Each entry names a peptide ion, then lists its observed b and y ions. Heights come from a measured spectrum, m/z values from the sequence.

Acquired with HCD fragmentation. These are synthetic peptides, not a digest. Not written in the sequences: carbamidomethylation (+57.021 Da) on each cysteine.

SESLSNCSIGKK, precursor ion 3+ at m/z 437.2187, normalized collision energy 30
147.1128	68	y1
217.0819	70	b2
275.2078	22	y2
304.1139	4	b3
332.2292	36	y3
445.3133	15	y4
447.2291	56	y8++
503.7711	20	y9++
532.3453	21	y5
547.2872	47	y10++
692.3760	28	y6
806.4189	27	y7
893.4509	100	y8

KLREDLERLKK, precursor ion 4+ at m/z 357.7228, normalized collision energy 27
147.1128	8	y1
194.6496	1	y3++
242.1863	2	b2
272.7001	2	y4++
275.2078	1	y2
321.6821	1	b5++
337.2214	1	y5++
388.2918	4	y3
393.7634	9	y6++
396.2349	5	y9+++
398.2874	2	b3
427.9261	52	b10+++
433.9296	100	y10+++
451.2769	2	y7++
515.7982	1	y8++
520.7960	4	b8++
527.3300	2	b4
544.3929	1	y4
577.3380	49	b9++
673.4355	1	y5
755.4410	1	b6
884.4836	1	b7

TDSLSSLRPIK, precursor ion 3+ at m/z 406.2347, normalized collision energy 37
147.1128	19	y1
217.0819	26	b2
260.1969	4	y2
304.1139	2	b3
313.7210	1	y5++
357.2496	20	y3
400.7531	9	y7++
457.2951	1	y8++
500.8111	1	y9++
513.3508	10	y4
713.4669	33	y6
800.4988	100	y7
913.5829	6	y8

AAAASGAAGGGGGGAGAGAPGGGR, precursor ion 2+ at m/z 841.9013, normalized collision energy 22
175.1190	2	y1
214.1186	5	b3
232.1404	3	y2
285.1557	7	b4
289.1619	3	y3
346.1833	3	y4
372.1878	7	b5
429.2092	8	b6
443.2361	100	y5
500.2463	21	b7
514.2732	7	y6
571.2834	45	b8
571.2947	45	y7
592.2818	1	y17++
628.3049	12	b9
642.3318	5	y8
656.3110	5	y19++
685.3264	7	b10
699.3533	18	y9
699.8271	13	y20++
735.3456	11	y21++
742.3478	6	b11
770.3904	5	y10
770.8642	11	y22++
799.3693	6	b12
827.4119	6	y11
856.3907	5	b13
884.4333	8	y12
913.4122	3	b14
941.4548	9	y13
984.4493	11	b15
998.4763	13	y14
1041.4708	4	b16
1055.4977	18	y15
1112.5079	60	b17
1112.5192	60	y16
1169.5294	5	b18
1183.5563	23	y17
1240.5665	51	b19
1254.5934	7	y18
1311.6149	10	y19
1398.6469	8	y20
1451.6622	1	b22
1469.6840	1	y21
1508.6837	2	b23

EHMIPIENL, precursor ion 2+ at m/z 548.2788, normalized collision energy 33
132.1019	45	y1
246.1448	23	y2
267.1088	33	b2
304.6467	7	b5++
398.1493	100	b3
511.2333	81	b4
585.3243	7	y5
608.2861	24	b5
698.4083	5	y6
721.3702	21	b6
850.4128	14	b7
964.4557	9	b8

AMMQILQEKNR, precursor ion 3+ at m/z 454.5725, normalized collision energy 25
175.1190	1	y1
203.0849	11	b2
209.1321	1	y3++
289.1619	1	y2
334.1254	1	b3
337.6826	1	y5++
394.2247	6	y6++
417.2568	2	y3
450.7667	15	y7++
462.1839	1	b4
514.7960	20	y8++
546.2994	3	y4
575.2680	1	b5
580.3162	100	y9++
645.8365	11	y10++
674.3580	6	y5
787.4421	9	y6
900.5261	6	y7
1028.5847	1	y8

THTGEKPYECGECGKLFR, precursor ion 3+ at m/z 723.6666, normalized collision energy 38
175.1190	29	y1
239.1139	100	b2
322.1874	10	y2
340.1616	7	b3
435.2714	17	y3
620.3879	18	y5
758.3396	11	y12++
780.4185	32	y6
822.3871	11	y13++
909.4611	10	y7
966.4825	36	y8
1126.5132	35	y9
1255.5558	26	y10
1418.6191	10	y11
1515.6719	63	y12

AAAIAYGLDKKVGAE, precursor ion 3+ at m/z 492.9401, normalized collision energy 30
143.0815	49	b2
148.0604	8	y1
214.1186	21	b3
219.0975	3	y2
276.1190	3	y3
316.1923	1	y6++
327.2027	5	b4
373.7058	1	y7++
375.1874	3	y4
430.2478	2	y8++
458.7585	16	y9++
503.2824	6	y5
540.2902	41	y10++
575.8088	100	y11++
629.8613	1	b13++
631.3774	9	y6
632.3508	44	y12++
667.8694	75	y13++
703.3879	16	y14++
746.4043	9	y7
859.4883	3	y8
916.5098	15	y9
1079.5731	7	y10
1150.6102	7	y11

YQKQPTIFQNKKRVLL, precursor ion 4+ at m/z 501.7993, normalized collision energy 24
132.1019	6	y1
274.6450	7	b4++
292.1292	26	b2
314.7289	1	y5++
323.1714	4	b5++
373.6952	29	b6++
378.7763	1	y6++
382.5766	3	y9+++
420.2242	6	b3
420.2713	4	y10+++
430.2372	5	b7++
486.3048	62	y12+++
499.8271	5	y8++
528.9910	1	y13+++
548.2827	19	b4
571.6893	100	y14+++
573.3613	66	y9++
614.3755	30	y15+++
625.0317	2	b15+++
628.4504	3	y5
629.9033	88	y10++
680.4272	21	y11++
728.9536	40	y12++
746.3832	3	b6
792.9828	5	y13++

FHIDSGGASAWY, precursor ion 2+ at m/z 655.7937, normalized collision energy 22
182.0812	25	y1
285.1346	3	b2
368.1605	43	y2
393.1825	1	b8++
398.2187	3	b3
436.6985	4	b9++
439.1976	3	y3
472.2170	8	b10++
513.2456	2	b4
526.2296	2	y4
565.2567	29	b11++
582.2595	1	y11++
597.2667	1	y5
600.2776	2	b5
654.2882	1	y6
657.2991	1	b6
714.3206	2	b7
785.3577	12	b8
798.3417	1	y8
872.3897	13	b9
943.4268	100	b10
1026.4528	1	y10
1129.5061	21	b11
1163.5116	1	y11